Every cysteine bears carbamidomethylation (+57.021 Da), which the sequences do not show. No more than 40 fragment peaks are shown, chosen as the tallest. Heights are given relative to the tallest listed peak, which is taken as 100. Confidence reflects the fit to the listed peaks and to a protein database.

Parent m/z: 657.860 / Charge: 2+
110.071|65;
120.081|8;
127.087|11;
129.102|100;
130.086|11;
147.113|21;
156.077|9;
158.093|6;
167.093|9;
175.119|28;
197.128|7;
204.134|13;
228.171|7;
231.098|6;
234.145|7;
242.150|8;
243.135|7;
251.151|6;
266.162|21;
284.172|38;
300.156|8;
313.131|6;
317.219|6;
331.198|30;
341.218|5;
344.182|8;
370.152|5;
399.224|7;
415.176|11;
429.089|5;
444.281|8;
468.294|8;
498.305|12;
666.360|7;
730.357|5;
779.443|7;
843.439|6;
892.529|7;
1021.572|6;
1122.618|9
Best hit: KTELIM[Oxidation]DAIHK - 0.99
Mods: oxidation on M6 | Theoretical neutral mass: 1313.7013 Da | Intensity explained: 64% | Backbone bonds with an ion: 5 of 10 | Organism: Homo sapiens | Order not shown by the fragments: K1-L4, M6-D7, A8-I9
Peak labels: 147.113 [y1]; 284.172 [y2]; 468.294 [y4]; 730.357 [y6]; 843.439 [y7]; 129.102 [y1-H2O]; 130.086 [y1-NH3]; 266.162 [y2-H2O]; 666.360 [y6-CH4SO]; 779.443 [y7-CH4SO]; 892.529 [y8-CH4SO]; 1021.572 [y9-CH4SO]; 1122.618 [y10-CH4SO]; 331.198 [a3]; 300.156 [internal-DAI]; 344.182 [internal-TEL]; 110.071 [imm(H)]

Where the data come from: The sample originates from Homo sapiens. Digestion protease: trypsin. Peptide fragmentation: HCD.